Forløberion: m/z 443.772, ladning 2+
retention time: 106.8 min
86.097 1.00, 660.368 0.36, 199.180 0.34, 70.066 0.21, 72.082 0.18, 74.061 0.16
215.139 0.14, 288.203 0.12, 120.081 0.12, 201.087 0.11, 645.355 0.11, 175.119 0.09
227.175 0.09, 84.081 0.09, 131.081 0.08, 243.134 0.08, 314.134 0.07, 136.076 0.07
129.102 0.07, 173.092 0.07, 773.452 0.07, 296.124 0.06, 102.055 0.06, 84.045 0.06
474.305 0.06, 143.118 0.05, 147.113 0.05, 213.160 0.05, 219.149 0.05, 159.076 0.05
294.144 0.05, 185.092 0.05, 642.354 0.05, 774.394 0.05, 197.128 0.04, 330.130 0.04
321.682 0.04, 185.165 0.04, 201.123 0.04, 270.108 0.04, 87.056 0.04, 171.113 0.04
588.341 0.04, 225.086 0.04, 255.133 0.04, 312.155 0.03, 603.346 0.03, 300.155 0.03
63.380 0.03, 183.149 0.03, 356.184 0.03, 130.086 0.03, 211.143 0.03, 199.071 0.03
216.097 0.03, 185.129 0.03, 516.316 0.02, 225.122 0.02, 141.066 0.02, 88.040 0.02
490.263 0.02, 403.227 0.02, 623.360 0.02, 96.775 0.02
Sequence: LLGEIVSR (prob. 95%)
Calculated mass: 885.5284 Da | Share of listed intensity explained: 50% | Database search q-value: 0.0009 | Precursor neutral mass: 885.529 Da
Annotated peaks:
m/z 175.12: y1
m/z 474.31: y4
m/z 603.35: y5
m/z 660.37: y6
m/z 773.45: y7
m/z 227.18: b2
m/z 642.35: y6-18
m/z 321.68: y6-18^2
m/z 199.18: a2
m/z 143.12: int(LG-28)
m/z 171.11: int(LG)
m/z 185.17: int(IV-28)
m/z 213.16: int(IV)
m/z 300.16: int(LGE)
m/z 72.08: imm V
m/z 84.05: imm E-18
m/z 86.10: imm L/I
m/z 102.06: imm E
Apparently also in the isolation window: LEELDIR, charge 2, m/z 444.25; its peaks: b2 243.13, y2 288.20, y3 403.23, y4 516.32, y5 645.36, y6 774.39

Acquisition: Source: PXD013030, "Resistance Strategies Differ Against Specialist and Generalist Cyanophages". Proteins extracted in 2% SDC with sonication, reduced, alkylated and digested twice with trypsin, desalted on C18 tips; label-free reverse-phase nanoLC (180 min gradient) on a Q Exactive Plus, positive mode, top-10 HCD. Sample conditions: organism: Synechococcus; treatment: cyanophage infection. Protease for the digest: trypsin. MS2 fragmentation method: HCD.